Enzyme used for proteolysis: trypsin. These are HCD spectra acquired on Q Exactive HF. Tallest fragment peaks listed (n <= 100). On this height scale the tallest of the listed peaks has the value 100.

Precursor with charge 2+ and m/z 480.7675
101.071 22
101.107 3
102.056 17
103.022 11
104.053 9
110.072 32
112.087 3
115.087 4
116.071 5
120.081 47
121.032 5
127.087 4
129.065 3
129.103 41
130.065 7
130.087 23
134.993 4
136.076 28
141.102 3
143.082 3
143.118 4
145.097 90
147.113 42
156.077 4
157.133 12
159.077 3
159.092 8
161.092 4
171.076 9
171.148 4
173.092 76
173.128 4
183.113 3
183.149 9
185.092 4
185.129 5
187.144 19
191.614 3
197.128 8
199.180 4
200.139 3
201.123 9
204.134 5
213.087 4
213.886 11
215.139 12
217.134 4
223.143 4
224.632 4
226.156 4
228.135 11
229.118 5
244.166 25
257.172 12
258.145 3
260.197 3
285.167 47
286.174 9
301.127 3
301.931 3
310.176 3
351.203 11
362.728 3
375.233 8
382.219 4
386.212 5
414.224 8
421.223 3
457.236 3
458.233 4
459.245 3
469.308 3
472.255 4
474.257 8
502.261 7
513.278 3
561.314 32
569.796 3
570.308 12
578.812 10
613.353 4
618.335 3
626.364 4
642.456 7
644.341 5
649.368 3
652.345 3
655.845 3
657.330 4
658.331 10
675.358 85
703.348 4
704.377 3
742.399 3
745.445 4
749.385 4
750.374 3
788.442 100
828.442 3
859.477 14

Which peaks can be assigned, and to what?
* 788.442 = y6
* 145.097 = a2
* 675.358 = y5
* 173.092 = b2
* 561.314 = y4
* 859.477 = y7
* 658.331 = y5-17
* 286.174 = b3
* 201.123 = y2-18
* 375.233 = y3
* 159.092 = imm(W)
* 386.212 = y6-17^2
* 472.255 = parent-17^2
* 742.399 = b6
* 112.087 = imm(R-17)

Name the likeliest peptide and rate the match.
TALNWRLS (99%)

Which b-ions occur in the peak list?
b2, b3 and b6.

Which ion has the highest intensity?
That peak, m/z 788.442, is y6: the last 6 residues (LNWRLS), charge 1+.

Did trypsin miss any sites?
Yes; the enzyme missed 1, after R6.